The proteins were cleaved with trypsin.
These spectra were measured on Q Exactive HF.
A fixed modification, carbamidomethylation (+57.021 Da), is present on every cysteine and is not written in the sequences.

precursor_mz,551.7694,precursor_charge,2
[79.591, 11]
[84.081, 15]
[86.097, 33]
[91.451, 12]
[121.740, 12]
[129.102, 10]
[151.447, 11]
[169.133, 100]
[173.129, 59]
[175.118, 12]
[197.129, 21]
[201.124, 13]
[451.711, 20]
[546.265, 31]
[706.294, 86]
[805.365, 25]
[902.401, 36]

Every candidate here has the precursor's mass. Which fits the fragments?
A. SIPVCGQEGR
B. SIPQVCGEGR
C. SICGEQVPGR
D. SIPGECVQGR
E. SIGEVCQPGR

Pick A, SIPVCGQEGR. b and y ions that find a matching peak: 7 for A, 5 for B, 4 for C, 5 for D and 4 for E.

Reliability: near certain, 99%
Identified fragments: 86.097 (immonium L/I) | 169.133 (PV-CO internal) | 173.129 (a2+) | 175.118 (y1+) | 197.129 (PV internal) | 201.124 (b2+) | 451.711 (y8++) | 546.265 (y5+) | 706.294 (y6+) | 805.365 (y7+) | 902.401 (y8+)